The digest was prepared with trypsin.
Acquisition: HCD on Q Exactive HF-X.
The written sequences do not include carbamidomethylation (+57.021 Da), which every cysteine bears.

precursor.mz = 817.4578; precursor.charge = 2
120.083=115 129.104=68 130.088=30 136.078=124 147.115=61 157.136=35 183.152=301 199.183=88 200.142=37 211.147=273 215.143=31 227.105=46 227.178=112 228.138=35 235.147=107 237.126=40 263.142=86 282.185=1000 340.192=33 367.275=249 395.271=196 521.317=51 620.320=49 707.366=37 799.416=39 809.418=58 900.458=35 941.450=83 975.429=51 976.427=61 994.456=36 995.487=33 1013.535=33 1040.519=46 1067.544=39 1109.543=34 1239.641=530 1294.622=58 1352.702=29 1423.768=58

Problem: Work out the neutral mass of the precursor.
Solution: Neutral mass = 2 × (m/z − 1.00728) = 1632.901 Da.

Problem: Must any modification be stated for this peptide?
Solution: No modification to report.

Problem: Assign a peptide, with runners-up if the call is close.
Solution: PIAIPELTYDQFVK (very strong)

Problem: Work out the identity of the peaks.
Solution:
| m/z | ion |
|---|---|
| 147.115 | y1+ |
| 521.317 | y4+ |
| 799.416 | y6+ |
| 900.458 | y7+ |
| 1013.535 | y8+ |
| 1239.641 | y10+ |
| 620.320 | y10++ |
| 1423.768 | y12+ |
| 211.147 | b2+ |
| 282.185 | b3+ |
| 395.271 | b4+ |
| 129.104 | y1-H2O+ |
| 130.088 | y1-NH3+ |
| 183.152 | a2+ |
| 367.275 | a4+ |
| 215.143 | internal-LT |
| 227.105 | internal-PE |
| 340.192 | internal-IPE |
| 120.083 | imm(F) |
| 136.078 | imm(Y) |